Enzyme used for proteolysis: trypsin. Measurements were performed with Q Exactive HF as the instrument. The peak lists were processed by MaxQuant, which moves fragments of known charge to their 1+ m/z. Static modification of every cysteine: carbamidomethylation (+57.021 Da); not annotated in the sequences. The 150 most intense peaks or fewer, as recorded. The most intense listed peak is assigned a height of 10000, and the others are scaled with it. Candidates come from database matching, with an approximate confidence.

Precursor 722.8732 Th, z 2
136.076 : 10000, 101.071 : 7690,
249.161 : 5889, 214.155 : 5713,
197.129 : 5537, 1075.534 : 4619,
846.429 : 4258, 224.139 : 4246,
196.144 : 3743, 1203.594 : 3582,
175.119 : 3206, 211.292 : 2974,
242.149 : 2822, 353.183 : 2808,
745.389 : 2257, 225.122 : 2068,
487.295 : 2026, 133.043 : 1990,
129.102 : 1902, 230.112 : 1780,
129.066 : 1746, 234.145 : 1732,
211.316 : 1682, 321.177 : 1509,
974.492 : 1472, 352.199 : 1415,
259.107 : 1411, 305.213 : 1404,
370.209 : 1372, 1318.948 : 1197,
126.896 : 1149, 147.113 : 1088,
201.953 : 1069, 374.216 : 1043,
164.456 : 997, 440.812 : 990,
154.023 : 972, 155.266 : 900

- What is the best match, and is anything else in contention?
  1. QLQTQTEELQAR [0.99]

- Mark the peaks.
  101.071,a1
214.155,a2
1075.534,y9
846.429,y7
224.139,b2-H2O
1203.594,y10
175.119,y1
242.149,b2
353.183,b3-NH3
745.389,y6
225.122,b2-NH3
487.295,y4
230.112,int QT
974.492,y8
352.199,b3-H2O
370.209,b3
374.216,y3

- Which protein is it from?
  Serine--tRNA ligase (serS, Q0KDK9), residues 39 to 50.

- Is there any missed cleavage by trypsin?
  Missed cleavages: none.

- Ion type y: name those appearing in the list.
  y1, y3, y4, y6, y7, y8, y9 and y10.